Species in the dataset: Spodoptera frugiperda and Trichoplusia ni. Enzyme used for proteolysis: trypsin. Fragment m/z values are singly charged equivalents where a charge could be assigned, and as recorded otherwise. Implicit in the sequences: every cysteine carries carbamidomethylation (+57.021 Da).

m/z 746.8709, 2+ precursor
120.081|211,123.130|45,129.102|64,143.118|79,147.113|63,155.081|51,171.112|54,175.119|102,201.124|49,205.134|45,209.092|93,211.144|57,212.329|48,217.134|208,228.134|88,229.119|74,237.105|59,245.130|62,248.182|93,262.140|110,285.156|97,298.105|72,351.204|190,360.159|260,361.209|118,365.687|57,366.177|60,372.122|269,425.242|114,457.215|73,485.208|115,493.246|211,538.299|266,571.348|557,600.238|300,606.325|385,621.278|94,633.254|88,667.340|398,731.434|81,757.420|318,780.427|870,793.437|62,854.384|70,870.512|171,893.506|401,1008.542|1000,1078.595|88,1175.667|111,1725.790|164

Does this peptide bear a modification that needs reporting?
Yes, the peptide bears cyclisation to pyroglutamate on the N-terminus.

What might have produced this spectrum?
- (-17.03)-QEMIDIIETVYR [confident]

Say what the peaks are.
175.12	y(1)
538.30	y(4)
667.34	y(5)
780.43	y(6)
893.51	y(7)
1008.54	y(8)
372.12	b(3)
485.21	b(4)
600.24	b(5)
457.22	a(4)
201.12	int. TV
229.12	int. ID
360.16	int. MID

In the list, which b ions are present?
b3, b4 and b5.

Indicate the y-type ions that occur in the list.
y1, y4, y5, y6, y7 and y8.

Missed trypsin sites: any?
None.